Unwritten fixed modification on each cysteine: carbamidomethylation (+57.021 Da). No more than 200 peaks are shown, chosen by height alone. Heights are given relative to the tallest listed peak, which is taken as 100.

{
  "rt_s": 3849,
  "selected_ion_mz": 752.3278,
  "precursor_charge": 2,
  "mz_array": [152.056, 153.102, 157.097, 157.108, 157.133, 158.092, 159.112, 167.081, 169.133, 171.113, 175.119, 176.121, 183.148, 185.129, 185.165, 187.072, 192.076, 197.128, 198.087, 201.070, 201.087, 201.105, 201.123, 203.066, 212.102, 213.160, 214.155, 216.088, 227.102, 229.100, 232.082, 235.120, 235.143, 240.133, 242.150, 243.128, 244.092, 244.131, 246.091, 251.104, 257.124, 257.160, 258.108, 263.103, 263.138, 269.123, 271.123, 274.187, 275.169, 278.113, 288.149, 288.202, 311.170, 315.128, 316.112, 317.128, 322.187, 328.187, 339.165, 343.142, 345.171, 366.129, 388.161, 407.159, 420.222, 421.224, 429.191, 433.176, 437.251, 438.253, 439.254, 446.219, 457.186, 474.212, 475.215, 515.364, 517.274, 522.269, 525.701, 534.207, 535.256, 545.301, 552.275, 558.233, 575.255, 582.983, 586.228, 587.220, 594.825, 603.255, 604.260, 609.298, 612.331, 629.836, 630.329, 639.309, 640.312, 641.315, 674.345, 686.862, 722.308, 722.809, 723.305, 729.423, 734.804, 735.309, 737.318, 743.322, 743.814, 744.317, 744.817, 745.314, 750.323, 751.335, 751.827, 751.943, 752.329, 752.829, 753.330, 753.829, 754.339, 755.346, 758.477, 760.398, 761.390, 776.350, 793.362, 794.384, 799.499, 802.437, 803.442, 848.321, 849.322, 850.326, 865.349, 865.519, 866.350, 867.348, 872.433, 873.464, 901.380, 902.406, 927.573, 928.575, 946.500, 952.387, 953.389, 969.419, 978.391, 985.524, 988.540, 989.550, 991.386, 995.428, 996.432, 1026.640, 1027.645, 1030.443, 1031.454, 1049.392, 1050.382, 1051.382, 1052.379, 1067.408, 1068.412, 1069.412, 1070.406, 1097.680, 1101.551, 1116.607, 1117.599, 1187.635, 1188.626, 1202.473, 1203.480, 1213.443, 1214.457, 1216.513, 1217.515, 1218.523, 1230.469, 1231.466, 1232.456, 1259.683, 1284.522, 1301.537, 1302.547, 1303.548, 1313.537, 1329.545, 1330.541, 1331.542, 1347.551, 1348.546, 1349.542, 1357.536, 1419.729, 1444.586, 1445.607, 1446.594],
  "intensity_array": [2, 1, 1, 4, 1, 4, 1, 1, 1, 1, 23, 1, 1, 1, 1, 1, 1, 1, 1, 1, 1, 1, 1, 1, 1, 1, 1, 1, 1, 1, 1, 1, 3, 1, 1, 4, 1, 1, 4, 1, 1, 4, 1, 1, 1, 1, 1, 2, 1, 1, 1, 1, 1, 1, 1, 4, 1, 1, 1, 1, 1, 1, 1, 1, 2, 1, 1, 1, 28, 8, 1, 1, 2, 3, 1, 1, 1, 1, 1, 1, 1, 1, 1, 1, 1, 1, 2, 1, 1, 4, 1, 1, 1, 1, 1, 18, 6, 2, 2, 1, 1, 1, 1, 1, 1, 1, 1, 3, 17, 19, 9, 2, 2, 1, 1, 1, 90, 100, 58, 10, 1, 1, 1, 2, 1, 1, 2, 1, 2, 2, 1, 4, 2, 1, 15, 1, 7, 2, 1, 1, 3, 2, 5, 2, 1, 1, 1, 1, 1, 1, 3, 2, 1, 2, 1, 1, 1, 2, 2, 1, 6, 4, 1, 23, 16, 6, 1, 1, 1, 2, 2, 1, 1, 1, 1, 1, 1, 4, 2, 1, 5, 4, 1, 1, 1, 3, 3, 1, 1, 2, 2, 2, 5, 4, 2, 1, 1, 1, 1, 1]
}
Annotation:
175.119 → y1 +R
274.187 → y2 +V
437.251 → y3 +Y
552.275 → y4 +D
639.309 → y5 +S
1030.443 → y8 +EFD
1216.513 → y10 +GE
1347.551 → y11 +M
288.149 → b2 +RM
345.171 → b3 +G
474.212 → b4 +E
603.255 → b5 +E
750.323 → b6 +F
865.349 → b7 +D
433.176 → b7++
952.387 → b8 +S
1067.408 → b9 +D
534.207 → b9++
1230.469 → b10 +Y
1329.545 → b11 +V
157.108 → y1-H2O
158.092 → y1-NH3
257.160 → y2-NH3
420.222 → y3-NH3
535.256 → y4-NH3
271.123 → b2-NH3
457.186 → b4-NH3
586.228 → b5-NH3
848.321 → b7-NH3
1049.392 → b9-H2O
1050.382 → b9-NH3
1213.443 → b10-NH3
446.219 → a4
1202.473 → a10
1301.537 → a11
743.322 → precursor-H2O++
743.814 → precursor-NH3++
752.329 → precursor++
187.072 → internal-GE
203.066 → internal-DS
235.143 → internal-YV-CO
263.103 → internal-FD
263.138 → internal-YV
316.112 → internal-GEE
366.129 → internal-SDY
176.121 → y1 13C
421.224 → y3-NH3 13C
438.253 → y3 13C
439.254 → y3 13C2
475.215 → b4 13C
604.260 → b5 13C
640.312 → y5 13C
641.315 → y5 13C2
744.317 → precursor-NH3++ 13C
744.817 → precursor-NH3++ 13C2
745.314 → precursor-NH3++ 13C3
752.829 → precursor++ 13C
753.330 → precursor++ 13C2
753.829 → precursor++ 13C3
849.322 → b7-NH3 13C
850.326 → b7-NH3 13C2
866.350 → b7 13C
867.348 → b7 13C2
953.389 → b8 13C
1031.454 → y8 13C
1051.382 → b9-NH3 13C
1052.379 → b9-NH3 13C2
1068.412 → b9 13C
1069.412 → b9 13C2
1203.480 → a10 13C
1214.457 → b10-NH3 13C
1217.515 → y10 13C
1218.523 → y10 13C2
1231.466 → b10 13C
1302.547 → a11 13C
1303.548 → a11 13C2
1330.541 → b11 13C
1331.542 → b11 13C2
1348.546 → y11 13C
1349.542 → y11 13C2
Best hit: RMGEEFDSDYVR (99%)
PTMs: none | Chemical formula: C63H94N18O23S | Backbone bonds with an ion: 11 of 11 | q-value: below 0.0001 | Source protein: Acyl-[acyl-carrier-protein]--UDP-N-acetylglucosamine O-acyltransferase (lpxA, Q5LSU3) | Position in protein: 231-242 | Taxon: Ruegeria pomeroyi | Order taken from the database: none

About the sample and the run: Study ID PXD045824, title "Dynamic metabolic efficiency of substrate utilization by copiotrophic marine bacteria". Species listed for the study: Alteromonas macleodii and Ruegeria pomeroyi DSS-3. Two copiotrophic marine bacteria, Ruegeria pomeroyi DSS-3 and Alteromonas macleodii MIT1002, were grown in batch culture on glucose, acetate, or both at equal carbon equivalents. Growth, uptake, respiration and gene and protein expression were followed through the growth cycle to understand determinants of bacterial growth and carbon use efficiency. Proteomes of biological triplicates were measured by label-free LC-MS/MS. Digestion enzyme: trypsin. For these measurements the instrument was Orbitrap Fusion.